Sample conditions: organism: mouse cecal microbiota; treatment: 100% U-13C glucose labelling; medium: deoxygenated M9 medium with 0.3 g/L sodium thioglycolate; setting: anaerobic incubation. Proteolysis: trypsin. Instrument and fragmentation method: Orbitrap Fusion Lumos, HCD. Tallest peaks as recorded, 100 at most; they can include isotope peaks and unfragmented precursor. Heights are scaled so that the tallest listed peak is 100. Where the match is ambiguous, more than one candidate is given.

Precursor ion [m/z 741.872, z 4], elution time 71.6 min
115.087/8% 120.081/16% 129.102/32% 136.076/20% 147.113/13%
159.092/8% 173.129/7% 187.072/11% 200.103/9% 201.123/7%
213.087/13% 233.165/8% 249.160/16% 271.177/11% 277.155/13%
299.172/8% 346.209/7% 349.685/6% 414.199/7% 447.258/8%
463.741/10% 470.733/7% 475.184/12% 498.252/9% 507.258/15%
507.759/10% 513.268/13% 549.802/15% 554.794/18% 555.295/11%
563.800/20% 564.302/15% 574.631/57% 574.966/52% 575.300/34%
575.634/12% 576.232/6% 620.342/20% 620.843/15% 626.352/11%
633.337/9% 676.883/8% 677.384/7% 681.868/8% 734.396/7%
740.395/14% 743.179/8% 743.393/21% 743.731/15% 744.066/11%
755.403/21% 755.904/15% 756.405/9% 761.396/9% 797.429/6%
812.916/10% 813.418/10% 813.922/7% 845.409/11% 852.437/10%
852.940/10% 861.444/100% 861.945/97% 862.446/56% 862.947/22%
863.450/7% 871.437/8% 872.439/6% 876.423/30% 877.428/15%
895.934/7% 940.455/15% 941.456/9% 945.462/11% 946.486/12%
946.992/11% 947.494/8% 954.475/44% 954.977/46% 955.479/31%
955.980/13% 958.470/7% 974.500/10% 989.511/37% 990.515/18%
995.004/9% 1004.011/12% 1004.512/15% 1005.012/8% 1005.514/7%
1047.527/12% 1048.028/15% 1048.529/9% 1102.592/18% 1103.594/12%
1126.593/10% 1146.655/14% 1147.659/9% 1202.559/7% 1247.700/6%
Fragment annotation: 115.087 [a2], 120.081 [imm(F)], 129.102 [y1-H2O], 147.113 [y1], 187.072 [int(GE)], 200.103 [b3], 213.087 [int(PD)], 271.177 [a4], 299.172 [b4], 414.199 [b5], 475.184 [int(PDFD)], 513.268 [b6], 574.631 [y15+++], 574.966 [y15+++ 13C], 575.300 [y15+++ 13C2], 575.634 [y15+++ 13C3], 576.232 [int(PDFDT)], 626.352 [b7], 681.868 [y12++], 755.403 [y13++], 755.904 [y13++ 13C], 756.405 [y13++ 13C2], 812.916 [y14++], 813.418 [y14++ 13C], 813.922 [y14++ 13C2], 852.437 [y15-H2O++], 852.940 [y15-H2O++ 13C], 861.444 [y15++], 861.945 [y15++ 13C], 862.446 [y15++ 13C2], 862.947 [y15++ 13C3], 871.437 [b9], 872.439 [b9 13C], 940.455 [b10-H2O], 941.456 [b10-H2O 13C], 945.462 [y17-H2O++], 954.475 [y17++], 954.977 [y17++ 13C], 955.479 [y17++ 13C2], 955.980 [y17++ 13C3], 958.470 [b10], 995.004 [y18-H2O++], 1004.011 [y18++], 1004.512 [y18++ 13C], 1005.012 [y18++ 13C2], 1005.514 [y18++ 13C3], 1047.527 [y19++], 1048.028 [y19++ 13C], 1048.529 [y19++ 13C2], 1146.655 [y10], 1147.659 [y10 13C], 1247.700 [y11]
Candidate: AAGVDVINMSVGEPDFDTPDFIKEAAKK
Match confidence: high
Lower-ranked matches: none
PTMs: none; Calculated monoisotopic mass: 2963.4586 Da; Explained intensity: 63%; Cleavages seen: 15 of 27; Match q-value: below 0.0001